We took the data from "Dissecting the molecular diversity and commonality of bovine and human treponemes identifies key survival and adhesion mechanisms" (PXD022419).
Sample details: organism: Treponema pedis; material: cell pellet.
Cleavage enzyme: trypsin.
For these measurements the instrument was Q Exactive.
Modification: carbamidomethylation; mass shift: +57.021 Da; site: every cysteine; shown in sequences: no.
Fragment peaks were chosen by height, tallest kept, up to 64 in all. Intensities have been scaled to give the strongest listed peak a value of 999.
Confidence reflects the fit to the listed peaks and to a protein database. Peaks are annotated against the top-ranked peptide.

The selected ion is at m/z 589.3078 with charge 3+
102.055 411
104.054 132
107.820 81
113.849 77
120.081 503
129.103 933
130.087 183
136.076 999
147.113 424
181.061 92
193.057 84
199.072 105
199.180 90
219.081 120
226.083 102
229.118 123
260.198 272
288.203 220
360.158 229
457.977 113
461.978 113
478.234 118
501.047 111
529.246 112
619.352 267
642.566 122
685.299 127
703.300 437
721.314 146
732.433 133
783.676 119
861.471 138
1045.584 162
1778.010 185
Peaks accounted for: y1 147.113; y2 260.198; y5 619.352; y6 732.433; y7 861.471; y9 1045.584; b6 721.314; y1-H2O 129.103; y1-NH3 130.087; b2-H2O 226.083; b6-H2O 703.300; a1 102.055; internal-LD 229.118; internal-LDM 360.158; imm. M 104.054; imm. Y 136.076
Proposed peptides:
- ENADKYIAELDMLLK 90%
PTMs: none | Formula: C78H128N18O26S | Error: +2.7 ppm | Share of listed intensity explained: 67% | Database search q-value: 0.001 | Source protein: ABC transporter substrate-binding protein (TPE_1665, S5ZNJ6) | Position in protein: 188-202